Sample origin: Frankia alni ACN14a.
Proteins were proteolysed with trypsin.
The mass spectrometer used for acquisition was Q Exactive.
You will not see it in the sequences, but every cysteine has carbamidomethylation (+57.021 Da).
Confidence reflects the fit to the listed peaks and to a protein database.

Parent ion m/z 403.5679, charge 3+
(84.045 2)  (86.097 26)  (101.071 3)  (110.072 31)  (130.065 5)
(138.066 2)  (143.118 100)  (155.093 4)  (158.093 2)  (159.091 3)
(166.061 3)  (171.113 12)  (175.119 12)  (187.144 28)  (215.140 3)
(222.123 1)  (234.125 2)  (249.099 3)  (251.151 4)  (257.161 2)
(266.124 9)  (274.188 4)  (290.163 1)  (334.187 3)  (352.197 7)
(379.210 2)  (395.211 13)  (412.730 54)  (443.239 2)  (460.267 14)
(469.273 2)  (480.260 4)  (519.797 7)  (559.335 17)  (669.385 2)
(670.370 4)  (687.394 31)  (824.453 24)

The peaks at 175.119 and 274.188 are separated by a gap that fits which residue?
A gap of 99.069 fits valine (V), residue mass 99.068.

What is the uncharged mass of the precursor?
M = (m/z − 1.00728) × 3 = 1207.682 Da.

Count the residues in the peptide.
Residue count: 10.

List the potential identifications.
GITIHQVWVR, probability 99%

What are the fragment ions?
143.118 -> a2; 412.730 -> y6²⁺; 110.072 -> H immonium; 687.394 -> y5; 187.144 -> IT-CO internal; 86.097 -> L/I immonium; 824.453 -> y6; 559.335 -> y4; 460.267 -> y3; 175.119 -> y1; 171.113 -> b2; 266.124 -> HQ internal; 519.797 -> y8²⁺; 352.197 -> TIH internal; 274.188 -> y2; 251.151 -> IH internal; 670.370 -> y5-NH3; 480.260 -> TIHQ internal; 159.091 -> W immonium; 334.187 -> TIH-H2O internal; 101.071 -> Q immonium; 215.140 -> IT internal; 469.273 -> y7²⁺; 257.161 -> y2-NH3; 158.093 -> y1-NH3; 379.210 -> IHQ internal; 84.045 -> Q-NH3 immonium; 443.239 -> y3-NH3; 222.123 -> y3-NH3²⁺

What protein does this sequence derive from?
Zinc-binding oxidoreductase (FRAAL1683, Q0RQ40), residues 246 to 255.